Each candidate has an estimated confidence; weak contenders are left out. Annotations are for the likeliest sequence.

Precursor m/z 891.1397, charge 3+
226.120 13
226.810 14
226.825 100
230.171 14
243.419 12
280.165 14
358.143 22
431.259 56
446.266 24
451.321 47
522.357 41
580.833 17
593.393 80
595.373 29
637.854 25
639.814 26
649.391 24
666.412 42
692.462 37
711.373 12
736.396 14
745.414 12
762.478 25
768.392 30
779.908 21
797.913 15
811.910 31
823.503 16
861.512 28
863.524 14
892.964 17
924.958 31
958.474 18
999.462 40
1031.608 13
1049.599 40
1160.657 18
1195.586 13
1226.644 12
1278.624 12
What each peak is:
y1 +K[+304.2071]	451.321
y2 +A	522.357
y3 +A	593.393
y4 +V	692.462
y5 +M	823.503
y7 +PE	1049.599
b5	861.512
b5^2	431.259
b7 +GL	1031.608
b8 +E	1160.657
b8^2	580.833
b9^2 +N	637.854
b10^2 +M[+15.9949]	711.373
b11^2 +N	768.392
b12^2 +S	811.910
b14^2 +PE	924.958
int(PEM)	358.143
First choice: [+304.2071]-RATIDGLENM[+15.9949]NSPEMVAAK[+304.2071] (confident, 99%)
Calculated monoisotopic mass: 2670.3966 Da | Mass error: +0.2 ppm | Matched intensity: 51% | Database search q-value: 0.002 | Termini: one end was not made by the enzyme

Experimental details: The protein sample was treated with trypsin for digestion. The instrument in this experiment was Orbitrap Fusion Lumos.